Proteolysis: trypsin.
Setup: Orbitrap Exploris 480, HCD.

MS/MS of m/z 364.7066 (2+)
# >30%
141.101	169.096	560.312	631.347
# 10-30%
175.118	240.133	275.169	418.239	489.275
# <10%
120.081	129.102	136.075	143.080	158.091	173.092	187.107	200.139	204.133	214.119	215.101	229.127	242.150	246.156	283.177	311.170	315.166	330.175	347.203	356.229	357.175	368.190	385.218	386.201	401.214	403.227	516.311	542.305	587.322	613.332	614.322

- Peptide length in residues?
  Length: 8 residues.

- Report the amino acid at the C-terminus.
  Arginine, symbol R.

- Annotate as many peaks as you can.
  y1 (175.118); y2 (246.156); y3 (347.203); y4 (418.239); y5 (489.275); y6 (560.312); y7 (631.347); b2 (169.096); b3 (240.133); b4 (311.170); y1-NH3 (158.091); y2-NH3 (229.127); y3-NH3 (330.175); y4-NH3 (401.214); y6-H2O (542.305); y7-NH3 (614.322); a2 (141.101); a4 (283.177); internal AA (143.080); internal AT (173.092); internal AAA (214.119); internal AAAT (315.166)

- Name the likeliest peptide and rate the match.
  1. PAAAATAR, probability 99%